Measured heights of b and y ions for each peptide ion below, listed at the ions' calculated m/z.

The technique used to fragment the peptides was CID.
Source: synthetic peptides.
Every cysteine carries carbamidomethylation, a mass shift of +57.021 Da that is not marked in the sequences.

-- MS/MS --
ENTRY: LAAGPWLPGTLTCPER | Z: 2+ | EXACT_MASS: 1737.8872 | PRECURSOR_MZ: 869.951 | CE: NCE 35
M/Z	Rel. Int. %	Annotation
401.214	3	y3
561.245	3	y4
572.295	1	y10++
596.319	7	b6
662.293	3	y5
665.335	1	y11++
709.403	34	b7
713.861	13	y12++
742.372	8	y13++
775.377	3	y6
777.890	9	y14++
806.456	2	b8
933.446	2	y8
964.525	1	b10
1030.499	100	y9
1077.609	2	b11
1143.583	9	y10
1178.657	3	b12
1329.662	1	y11
1338.688	4	b13
1426.715	2	y12
1483.736	1	y13

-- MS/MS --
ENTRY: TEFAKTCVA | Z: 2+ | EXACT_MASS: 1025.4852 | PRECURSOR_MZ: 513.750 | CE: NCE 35
M/Z	Rel. Int. %	Annotation
189.123	2	y2
231.098	36	b2
349.154	3	y3
378.166	8	b3
398.705	6	y7++
419.692	5	b7++
449.203	10	b4
450.202	8	y4
463.226	2	y8++
469.226	25	b8++
577.298	6	b5
578.297	13	y5
649.334	22	y6
678.346	9	b6
796.402	100	y7
838.376	9	b7
937.445	2	b8

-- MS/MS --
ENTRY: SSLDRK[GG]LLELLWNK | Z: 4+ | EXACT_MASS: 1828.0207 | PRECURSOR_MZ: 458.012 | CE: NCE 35
M/Z	Rel. Int. %	Annotation
147.113	2	y1
175.071	4	b2
224.121	3	y3++
261.156	4	y2
280.663	17	y4++
337.205	6	y5++
386.216	10	b9+++
401.214	4	b6++
401.727	3	y6++
403.182	4	b4
424.255	26	y9+++
447.235	100	y3
514.811	8	y8++
523.631	3	b12+++
552.326	35	y12+++
559.283	3	b5
560.319	25	y4
561.646	12	b13+++
578.820	27	b9++
581.337	5	y13+++
635.362	82	b10++
673.403	7	y5
691.904	8	b11++
771.444	1	y11++
784.943	1	b12++
802.446	2	y6

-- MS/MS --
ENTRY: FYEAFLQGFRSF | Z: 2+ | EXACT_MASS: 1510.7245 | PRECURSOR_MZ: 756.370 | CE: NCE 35
M/Z	Rel. Int. %	Annotation
253.118	14	y2
311.139	18	b2
409.219	52	y3
440.182	14	b3
501.264	2	y8++
511.219	18	b4
556.288	28	y4
601.304	9	y10++
613.309	100	y5
630.314	66	b10++
658.287	28	b5
673.830	43	b11++
682.835	25	y11++
741.368	50	y6
771.371	34	b6
854.452	64	y7
899.430	49	b7
956.451	15	b8
1001.520	46	y8
1072.557	34	y9
1103.520	42	b9
1201.600	28	y10
1259.621	57	b10
1346.653	3	b11
1364.663	2	y11

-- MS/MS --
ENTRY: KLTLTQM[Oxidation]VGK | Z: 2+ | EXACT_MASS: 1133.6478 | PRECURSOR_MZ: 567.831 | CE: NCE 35
M/Z	Rel. Int. %	Annotation
204.134	8	y2
242.186	15	b2
303.203	8	y3
343.234	8	b3
450.238	8	y4
456.318	12	b4
466.268	8	b8++
494.778	12	b9++
503.784	8	y9++
557.366	12	b5
578.297	8	y5
679.344	31	y6
792.428	31	y7
832.460	4	b7
893.476	100	y8
931.528	19	b8
988.550	27	b9
1006.560	73	y9